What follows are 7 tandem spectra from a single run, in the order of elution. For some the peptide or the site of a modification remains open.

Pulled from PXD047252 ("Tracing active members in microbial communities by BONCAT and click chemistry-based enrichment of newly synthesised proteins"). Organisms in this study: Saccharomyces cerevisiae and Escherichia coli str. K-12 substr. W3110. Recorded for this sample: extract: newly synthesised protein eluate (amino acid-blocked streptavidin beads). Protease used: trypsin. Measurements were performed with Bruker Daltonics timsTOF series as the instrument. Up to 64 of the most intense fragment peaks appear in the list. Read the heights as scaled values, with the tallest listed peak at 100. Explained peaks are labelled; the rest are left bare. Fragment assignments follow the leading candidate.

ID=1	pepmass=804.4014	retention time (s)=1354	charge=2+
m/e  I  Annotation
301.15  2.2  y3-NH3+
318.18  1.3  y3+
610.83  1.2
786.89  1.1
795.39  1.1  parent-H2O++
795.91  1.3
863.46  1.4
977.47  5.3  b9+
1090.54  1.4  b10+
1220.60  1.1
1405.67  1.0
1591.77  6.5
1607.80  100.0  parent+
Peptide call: LRGETASFDIEANGK (confidence 60%) / none of these (confidence 40%)

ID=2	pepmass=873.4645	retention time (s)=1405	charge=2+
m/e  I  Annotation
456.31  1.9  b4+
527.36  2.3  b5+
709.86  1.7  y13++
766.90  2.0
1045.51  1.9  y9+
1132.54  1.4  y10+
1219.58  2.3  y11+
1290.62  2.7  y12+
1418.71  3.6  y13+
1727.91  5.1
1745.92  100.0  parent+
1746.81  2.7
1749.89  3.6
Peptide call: ITIKASSGLNEDEIQK (confidence 90%)
PTMs: none; Matched intensity: 90%; Order taken from the database: I1-I3, G8-K16

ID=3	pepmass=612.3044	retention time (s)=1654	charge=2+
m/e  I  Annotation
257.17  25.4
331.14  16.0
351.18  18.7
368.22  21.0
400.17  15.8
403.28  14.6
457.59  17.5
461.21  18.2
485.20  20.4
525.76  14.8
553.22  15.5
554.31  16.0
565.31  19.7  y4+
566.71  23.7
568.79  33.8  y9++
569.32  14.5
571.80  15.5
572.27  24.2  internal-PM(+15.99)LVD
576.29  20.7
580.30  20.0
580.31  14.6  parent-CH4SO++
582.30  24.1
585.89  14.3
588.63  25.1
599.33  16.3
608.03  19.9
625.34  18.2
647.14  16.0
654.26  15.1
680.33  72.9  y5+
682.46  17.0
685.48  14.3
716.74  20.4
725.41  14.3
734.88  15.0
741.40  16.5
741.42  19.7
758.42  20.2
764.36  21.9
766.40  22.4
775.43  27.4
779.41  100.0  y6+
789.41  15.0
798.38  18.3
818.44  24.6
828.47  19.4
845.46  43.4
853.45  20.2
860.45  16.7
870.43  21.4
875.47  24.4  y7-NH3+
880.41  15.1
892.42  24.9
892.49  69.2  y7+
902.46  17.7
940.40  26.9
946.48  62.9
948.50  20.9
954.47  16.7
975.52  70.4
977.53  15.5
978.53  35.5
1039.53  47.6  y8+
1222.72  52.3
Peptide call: SPM(+15.99)LVDYVQR (confidence 99%)
PTMs: oxidation on M3; Matched intensity: 25%; Order taken from the database: Y7-R10

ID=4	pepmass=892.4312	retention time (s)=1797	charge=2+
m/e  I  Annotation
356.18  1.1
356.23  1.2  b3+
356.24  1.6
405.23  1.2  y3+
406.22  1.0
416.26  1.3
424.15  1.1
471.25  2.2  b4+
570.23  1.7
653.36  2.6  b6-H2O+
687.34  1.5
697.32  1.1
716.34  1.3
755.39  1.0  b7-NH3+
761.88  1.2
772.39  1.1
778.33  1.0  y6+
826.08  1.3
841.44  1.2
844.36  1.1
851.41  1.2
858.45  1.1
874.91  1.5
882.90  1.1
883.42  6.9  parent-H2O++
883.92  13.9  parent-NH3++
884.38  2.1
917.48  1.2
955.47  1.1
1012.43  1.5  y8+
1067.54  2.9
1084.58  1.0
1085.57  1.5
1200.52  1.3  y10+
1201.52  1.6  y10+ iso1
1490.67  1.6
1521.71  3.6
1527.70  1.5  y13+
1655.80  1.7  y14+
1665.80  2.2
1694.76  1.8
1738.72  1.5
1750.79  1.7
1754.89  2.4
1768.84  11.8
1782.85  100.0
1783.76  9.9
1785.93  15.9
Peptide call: QKVDLSTFSDEEVMR (confidence 99%)
PTMs: none; Matched intensity: 17%; Order taken from the database: S6-T7, F8-S9, D10-E12, V13-R15

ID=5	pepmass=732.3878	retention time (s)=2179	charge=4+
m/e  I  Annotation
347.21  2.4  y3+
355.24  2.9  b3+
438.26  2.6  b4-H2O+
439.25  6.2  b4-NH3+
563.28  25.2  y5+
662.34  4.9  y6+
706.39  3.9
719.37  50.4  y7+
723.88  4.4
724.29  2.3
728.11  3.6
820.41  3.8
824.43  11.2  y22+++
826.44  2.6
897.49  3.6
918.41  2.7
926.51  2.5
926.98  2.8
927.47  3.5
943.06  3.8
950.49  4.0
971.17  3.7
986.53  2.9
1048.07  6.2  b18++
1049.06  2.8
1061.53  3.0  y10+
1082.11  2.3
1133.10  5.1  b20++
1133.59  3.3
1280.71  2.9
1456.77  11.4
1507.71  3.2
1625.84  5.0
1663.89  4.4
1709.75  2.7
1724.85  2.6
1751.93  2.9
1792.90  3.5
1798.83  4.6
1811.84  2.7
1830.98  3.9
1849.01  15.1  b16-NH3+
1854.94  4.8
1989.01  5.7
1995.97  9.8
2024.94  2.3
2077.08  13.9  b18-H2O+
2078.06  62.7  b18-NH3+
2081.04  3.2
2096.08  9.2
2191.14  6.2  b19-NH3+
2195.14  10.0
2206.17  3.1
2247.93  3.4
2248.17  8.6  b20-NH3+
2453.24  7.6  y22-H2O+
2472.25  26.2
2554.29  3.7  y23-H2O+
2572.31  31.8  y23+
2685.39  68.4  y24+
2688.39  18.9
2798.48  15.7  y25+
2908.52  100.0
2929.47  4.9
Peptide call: QLLTPLRDQFTRAPLDNDIGVSEATR (confidence 90%)
PTMs: none; Matched intensity: 53%; Order taken from the database: P5-D16, N17-D18, S22-E23, A24-R26

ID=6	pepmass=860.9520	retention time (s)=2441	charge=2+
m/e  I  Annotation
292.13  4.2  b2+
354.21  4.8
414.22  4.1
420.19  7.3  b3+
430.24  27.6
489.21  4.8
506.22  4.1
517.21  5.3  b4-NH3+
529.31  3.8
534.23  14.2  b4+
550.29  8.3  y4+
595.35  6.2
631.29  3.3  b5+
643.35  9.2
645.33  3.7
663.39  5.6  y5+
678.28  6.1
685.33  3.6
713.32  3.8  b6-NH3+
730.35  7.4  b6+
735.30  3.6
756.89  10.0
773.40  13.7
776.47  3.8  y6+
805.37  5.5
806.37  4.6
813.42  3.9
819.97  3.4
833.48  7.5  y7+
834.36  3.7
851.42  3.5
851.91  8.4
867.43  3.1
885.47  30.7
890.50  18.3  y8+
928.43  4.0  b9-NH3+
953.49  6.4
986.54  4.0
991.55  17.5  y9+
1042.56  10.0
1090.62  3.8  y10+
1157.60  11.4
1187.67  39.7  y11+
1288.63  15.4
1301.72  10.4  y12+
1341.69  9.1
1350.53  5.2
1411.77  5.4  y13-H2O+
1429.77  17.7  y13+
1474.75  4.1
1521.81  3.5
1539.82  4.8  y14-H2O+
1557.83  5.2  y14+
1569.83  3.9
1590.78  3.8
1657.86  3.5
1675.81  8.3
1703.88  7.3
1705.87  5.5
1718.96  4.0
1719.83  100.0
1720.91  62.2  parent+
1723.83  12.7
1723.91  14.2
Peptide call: YQQNPVTGGLIFIDR (confidence 99%)
PTMs: none; Matched intensity: 39%; Order taken from the database: F12-R15

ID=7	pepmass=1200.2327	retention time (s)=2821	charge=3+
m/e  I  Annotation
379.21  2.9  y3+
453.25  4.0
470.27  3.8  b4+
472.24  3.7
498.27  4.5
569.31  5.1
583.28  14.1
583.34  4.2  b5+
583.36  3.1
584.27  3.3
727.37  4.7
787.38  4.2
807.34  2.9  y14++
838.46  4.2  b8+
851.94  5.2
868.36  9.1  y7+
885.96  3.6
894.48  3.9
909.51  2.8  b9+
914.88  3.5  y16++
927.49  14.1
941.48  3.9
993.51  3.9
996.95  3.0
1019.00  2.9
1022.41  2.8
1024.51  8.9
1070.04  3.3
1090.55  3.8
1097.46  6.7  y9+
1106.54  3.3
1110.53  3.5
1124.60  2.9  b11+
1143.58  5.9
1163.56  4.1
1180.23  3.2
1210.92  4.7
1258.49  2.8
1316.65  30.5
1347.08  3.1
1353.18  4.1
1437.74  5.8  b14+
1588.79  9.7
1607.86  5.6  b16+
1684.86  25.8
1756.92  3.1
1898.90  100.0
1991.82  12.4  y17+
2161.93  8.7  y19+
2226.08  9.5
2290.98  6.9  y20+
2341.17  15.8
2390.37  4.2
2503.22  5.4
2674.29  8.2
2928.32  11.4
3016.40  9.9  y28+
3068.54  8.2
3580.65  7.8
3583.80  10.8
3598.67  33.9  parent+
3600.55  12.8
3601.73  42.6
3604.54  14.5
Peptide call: IINEISPAANTALEGLYQSGDALC(+57.02)TQC(+57.02)EAEGFR (confidence 90%)
PTMs: carbamidomethylation on C24 and carbamidomethylation on C27; Matched intensity: 21%; Order taken from the database: I1-E4, S6-A8, N10-T11, A12-L13, G15-L16, Q18-S19, G20-C24, T25-Q26, C27-E30, G31-R33
Likely interfering peptide: GGVNVAAGTGISNYINTIPVEEQPEYPGNLELER (3+), giving b6+ 498.27, b9+ 727.37, y8+ 927.49, y9+ 1090.55, y11+ 1316.65, y16+ 1898.90, b26+ 2674.29